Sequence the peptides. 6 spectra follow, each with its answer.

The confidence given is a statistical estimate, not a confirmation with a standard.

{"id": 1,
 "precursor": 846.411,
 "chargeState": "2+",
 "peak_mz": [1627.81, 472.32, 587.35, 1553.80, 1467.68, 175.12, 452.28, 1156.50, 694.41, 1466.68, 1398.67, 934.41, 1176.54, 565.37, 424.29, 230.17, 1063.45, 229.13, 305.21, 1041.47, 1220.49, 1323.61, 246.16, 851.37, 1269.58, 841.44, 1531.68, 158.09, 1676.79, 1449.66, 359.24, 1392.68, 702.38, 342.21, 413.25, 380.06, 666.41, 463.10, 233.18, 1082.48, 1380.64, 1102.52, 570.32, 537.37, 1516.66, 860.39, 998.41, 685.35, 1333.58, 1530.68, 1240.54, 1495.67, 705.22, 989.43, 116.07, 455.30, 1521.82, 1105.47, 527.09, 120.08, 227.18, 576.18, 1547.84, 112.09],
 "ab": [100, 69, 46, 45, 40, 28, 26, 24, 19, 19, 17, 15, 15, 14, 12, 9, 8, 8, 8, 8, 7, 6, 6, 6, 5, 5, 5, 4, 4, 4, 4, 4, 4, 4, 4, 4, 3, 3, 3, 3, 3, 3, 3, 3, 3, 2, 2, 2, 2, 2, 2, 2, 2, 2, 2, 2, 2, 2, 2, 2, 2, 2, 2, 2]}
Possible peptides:
  [+304.2071]-FLEM[+15.9949]C[+45.9877]DDLLAR, 90%
Annotation:
175.12 y1
246.16 y2
359.24 y3
472.32 y4
587.35 y5
702.38 y6
851.37 y7
998.41 y8
1240.54 y10
452.28 b1
565.37 b2
694.41 b3
841.44 b4
1105.47 b6
1220.49 b7
1333.58 b8
158.09 y1-NH3
229.13 y2-NH3
342.21 y3-NH3
455.30 y4-NH3
570.32 y5-NH3
685.35 y6-NH3
934.41 y8-CH4SO
1063.45 y9-CH4SO
1176.54 y10-CH4SO
1041.47 b6-CH4SO
1156.50 b7-CH4SO
1269.58 b8-CH4SO
424.29 a1
537.37 a2
666.41 a3
227.18 int(LL)
380.06 int(C[+45.9877]DD)
527.09 int(M[+15.9949]C[+45.9877]DD)
112.09 imm. R-NH3
120.08 imm. F
305.21 whole tag

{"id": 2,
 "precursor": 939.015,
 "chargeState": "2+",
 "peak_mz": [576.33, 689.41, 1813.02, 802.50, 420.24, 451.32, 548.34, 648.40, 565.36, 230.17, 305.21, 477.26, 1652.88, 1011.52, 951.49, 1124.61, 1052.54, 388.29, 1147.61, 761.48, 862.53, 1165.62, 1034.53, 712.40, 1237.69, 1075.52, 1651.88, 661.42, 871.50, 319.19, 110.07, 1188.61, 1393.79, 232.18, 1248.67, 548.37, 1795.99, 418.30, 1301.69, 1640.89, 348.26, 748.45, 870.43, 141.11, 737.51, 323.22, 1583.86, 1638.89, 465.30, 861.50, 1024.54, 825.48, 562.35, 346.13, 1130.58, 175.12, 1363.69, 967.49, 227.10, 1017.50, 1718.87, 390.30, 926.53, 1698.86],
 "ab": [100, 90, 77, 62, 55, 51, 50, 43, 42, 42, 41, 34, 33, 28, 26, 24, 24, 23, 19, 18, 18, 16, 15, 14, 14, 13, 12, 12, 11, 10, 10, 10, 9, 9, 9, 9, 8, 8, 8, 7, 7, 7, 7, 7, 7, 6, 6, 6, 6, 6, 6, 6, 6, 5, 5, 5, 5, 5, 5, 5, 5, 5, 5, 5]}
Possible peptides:
  [+304.2071]-DGVILC[+45.9877]TLM[+15.9949]NK[+304.2071], 90%
Annotation:
451.32 y1
565.36 y2
712.40 y3
825.48 y4
926.53 y5
1075.52 y6
1188.61 y7
1301.69 y8
420.24 b1
477.26 b2
576.33 b3
689.41 b4
802.50 b5
951.49 b6
1052.54 b7
1165.62 b8
648.40 y3-CH4SO
761.48 y4-CH4SO
862.53 y5-CH4SO
1011.52 y6-CH4SO
1124.61 y7-CH4SO
1237.69 y8-CH4SO
1393.79 y10-CH4SO
1034.53 b7-H2O
1147.61 b8-H2O
1248.67 b9-CH4SO
548.34 a3
661.42 a4
1024.54 a7
305.21 whole tag

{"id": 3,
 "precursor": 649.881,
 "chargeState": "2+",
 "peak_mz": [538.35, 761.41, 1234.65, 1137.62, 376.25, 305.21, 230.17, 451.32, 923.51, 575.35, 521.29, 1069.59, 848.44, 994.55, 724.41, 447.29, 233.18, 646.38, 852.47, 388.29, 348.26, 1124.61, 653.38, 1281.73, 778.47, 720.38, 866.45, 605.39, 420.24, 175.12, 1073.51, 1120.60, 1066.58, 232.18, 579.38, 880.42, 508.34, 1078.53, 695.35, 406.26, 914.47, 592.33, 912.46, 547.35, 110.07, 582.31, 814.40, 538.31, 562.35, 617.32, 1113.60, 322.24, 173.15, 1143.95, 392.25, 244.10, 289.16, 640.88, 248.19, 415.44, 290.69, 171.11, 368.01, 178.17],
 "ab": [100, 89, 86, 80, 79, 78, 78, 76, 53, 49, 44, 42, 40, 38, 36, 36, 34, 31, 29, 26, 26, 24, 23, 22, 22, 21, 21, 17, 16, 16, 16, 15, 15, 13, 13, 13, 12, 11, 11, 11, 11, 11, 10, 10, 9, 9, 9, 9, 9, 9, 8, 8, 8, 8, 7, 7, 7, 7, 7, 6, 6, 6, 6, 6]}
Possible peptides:
  (tmtpro)-AAQADSK(tmtpro), 99%
Annotation:
451.32 y1
538.35 y2
653.38 y3
724.41 y4
852.47 y5
923.51 y6
376.25 b1
447.29 b2
575.35 b3
646.38 b4
761.41 b5
848.44 b6
348.26 a1
547.35 a3
640.88 precursor-H2O++
305.21 whole tag

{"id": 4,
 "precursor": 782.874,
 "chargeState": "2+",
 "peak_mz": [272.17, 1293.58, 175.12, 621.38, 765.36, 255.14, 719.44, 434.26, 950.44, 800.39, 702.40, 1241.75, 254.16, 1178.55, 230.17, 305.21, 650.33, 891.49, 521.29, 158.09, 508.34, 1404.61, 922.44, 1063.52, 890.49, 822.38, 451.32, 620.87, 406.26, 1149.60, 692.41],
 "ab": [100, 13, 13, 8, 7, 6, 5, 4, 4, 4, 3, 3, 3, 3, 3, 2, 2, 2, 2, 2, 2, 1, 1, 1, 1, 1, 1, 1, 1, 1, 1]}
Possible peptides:
  (tmtpro)-ESEDGQIDDPR, 99%
Annotation:
175.12 y1
272.17 y2
800.39 y7
434.26 b1
521.29 b2
650.33 b3
765.36 b4
822.38 b5
950.44 b6
1063.52 b7
1178.55 b8
1293.58 b9
158.09 y1-NH3
254.16 y2-H2O
255.14 y2-NH3
406.26 a1
922.44 a6
305.21 whole tag

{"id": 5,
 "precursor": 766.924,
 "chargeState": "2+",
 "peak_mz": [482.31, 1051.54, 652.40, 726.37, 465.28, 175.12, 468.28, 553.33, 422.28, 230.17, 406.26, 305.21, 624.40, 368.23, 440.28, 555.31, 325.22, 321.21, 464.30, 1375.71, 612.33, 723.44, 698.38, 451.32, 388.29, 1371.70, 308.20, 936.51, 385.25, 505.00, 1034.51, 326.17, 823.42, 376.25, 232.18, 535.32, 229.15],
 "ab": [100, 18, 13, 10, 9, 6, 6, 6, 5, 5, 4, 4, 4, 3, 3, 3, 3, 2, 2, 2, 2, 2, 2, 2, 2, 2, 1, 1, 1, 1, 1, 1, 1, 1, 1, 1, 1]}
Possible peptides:
  (tmtpro)-YSGNPLDPPLR, 99%
Annotation:
175.12 y1
385.25 y3
482.31 y4
468.28 b1
555.31 b2
612.33 b3
726.37 b4
823.42 b5
936.51 b6
1051.54 b7
368.23 y3-NH3
464.30 y4-H2O
465.28 y4-NH3
1034.51 b7-NH3
440.28 a1
698.38 a4
308.20 int(PPL)
326.17 int(PLD)
305.21 whole tag

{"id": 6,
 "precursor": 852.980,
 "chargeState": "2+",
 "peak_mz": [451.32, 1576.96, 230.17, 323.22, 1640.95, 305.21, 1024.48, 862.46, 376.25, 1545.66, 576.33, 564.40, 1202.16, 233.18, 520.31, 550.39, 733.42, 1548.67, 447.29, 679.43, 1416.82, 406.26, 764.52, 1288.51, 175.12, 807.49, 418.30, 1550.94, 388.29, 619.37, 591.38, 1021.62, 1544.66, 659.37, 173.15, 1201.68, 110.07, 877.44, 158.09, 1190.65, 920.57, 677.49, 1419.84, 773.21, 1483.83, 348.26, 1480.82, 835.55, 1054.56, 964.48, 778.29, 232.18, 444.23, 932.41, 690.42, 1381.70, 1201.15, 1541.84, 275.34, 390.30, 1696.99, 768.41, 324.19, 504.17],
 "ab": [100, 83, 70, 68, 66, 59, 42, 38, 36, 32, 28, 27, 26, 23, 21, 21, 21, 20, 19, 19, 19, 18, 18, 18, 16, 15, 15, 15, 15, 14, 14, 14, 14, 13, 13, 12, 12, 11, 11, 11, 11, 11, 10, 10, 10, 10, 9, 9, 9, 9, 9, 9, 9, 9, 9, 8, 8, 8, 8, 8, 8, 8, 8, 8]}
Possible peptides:
  (tmtpro)-AAEM(ox)M(ox)ASLLK(tmtpro), 99%
Annotation:
451.32 y1
564.40 y2
677.49 y3
764.52 y4
835.55 y5
376.25 b1
447.29 b2
576.33 b3
659.37 b4-CH4SO
877.44 b6-CH4SO
348.26 a1
305.21 whole tag

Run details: The sample under study is from Mus musculus. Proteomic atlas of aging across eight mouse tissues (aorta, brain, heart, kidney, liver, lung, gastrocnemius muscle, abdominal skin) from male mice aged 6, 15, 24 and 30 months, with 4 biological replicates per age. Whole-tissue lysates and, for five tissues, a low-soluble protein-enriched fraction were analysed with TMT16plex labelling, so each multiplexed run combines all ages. Digestion protease: trypsin. Data were collected on Orbitrap Fusion Lumos.